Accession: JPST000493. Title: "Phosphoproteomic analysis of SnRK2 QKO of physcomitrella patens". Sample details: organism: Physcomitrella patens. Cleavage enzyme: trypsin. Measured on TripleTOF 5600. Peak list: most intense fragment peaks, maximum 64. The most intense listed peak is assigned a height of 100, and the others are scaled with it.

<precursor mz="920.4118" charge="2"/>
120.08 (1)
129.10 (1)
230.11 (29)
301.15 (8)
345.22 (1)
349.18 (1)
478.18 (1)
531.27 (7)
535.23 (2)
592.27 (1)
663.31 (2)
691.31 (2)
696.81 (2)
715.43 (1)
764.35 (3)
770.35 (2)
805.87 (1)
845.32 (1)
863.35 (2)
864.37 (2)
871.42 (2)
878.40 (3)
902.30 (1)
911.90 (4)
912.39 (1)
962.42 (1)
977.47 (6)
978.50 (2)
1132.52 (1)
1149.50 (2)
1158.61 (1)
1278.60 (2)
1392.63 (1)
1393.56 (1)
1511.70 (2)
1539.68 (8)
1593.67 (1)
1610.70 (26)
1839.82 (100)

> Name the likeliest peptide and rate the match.
KYGQDATNVGDEGGFAPN
Confidence: almost certain, 99%

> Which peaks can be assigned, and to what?
230.11 is y2 | 301.15 is y3 | 691.31 is y7 | 863.35 is y9 | 962.42 is y10 | 349.18 is b3 | 592.27 is b5 | 663.31 is b6 | 764.35 is b7 | 878.40 is b8 | 977.47 is b9 | 1149.50 is b11 | 696.81 is b14^2 | 1539.68 is b15 | 770.35 is b15^2 | 1610.70 is b16 | 805.87 is b16^2 | 1593.67 is b16-NH3 | 911.90 is prec-NH3^2 | 1839.82 is prec | 120.08 is imm. F

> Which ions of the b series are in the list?
b3, b5, b6, b7, b8, b9, b11, b14, b15 and b16.

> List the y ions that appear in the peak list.
y2, y3, y7, y9 and y10.